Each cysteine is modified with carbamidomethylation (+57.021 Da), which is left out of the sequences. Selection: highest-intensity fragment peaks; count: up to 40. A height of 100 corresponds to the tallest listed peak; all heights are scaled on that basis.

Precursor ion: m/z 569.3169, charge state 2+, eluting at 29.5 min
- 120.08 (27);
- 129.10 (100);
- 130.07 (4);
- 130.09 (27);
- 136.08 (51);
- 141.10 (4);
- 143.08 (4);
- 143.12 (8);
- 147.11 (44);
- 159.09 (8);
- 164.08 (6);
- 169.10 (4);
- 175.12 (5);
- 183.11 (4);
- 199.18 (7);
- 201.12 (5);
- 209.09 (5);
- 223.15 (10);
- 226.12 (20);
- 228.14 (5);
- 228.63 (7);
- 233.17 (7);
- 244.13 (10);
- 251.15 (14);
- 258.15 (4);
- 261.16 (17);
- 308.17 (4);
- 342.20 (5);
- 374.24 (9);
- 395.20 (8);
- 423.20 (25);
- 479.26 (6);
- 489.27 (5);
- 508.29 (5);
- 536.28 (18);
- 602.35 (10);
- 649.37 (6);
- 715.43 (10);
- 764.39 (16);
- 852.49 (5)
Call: N[Deamidated]GIHIIDLNK
Estimated probability: 95%
Modified residues: deamidation on N1 | Theoretical neutral mass: 1136.6190 Da | Error: +0.2 ppm | Intensity explained: 62% | Neutral mass: 1136.619 Da | Residues the ladder does not order: N1-I3
Peak identities: 129.10 -> y1-18, 130.09 -> y1-17, 147.11 -> y1, 244.13 -> y2-17, 258.15 -> a3, 261.16 -> y2, 308.17 -> internal GIH, 342.20 -> internal IID, 374.24 -> y3, 395.20 -> a4, 423.20 -> b4, 479.26 -> internal HIID, 489.27 -> y4, 508.29 -> a5, 536.28 -> b5, 602.35 -> y5, 649.37 -> b6, 715.43 -> y6, 764.39 -> b7, 852.49 -> y7

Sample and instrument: Peptides were generated by digestion with trypsin. Peptides were fragmented with HCD and the spectra were recorded on Q Exactive HF.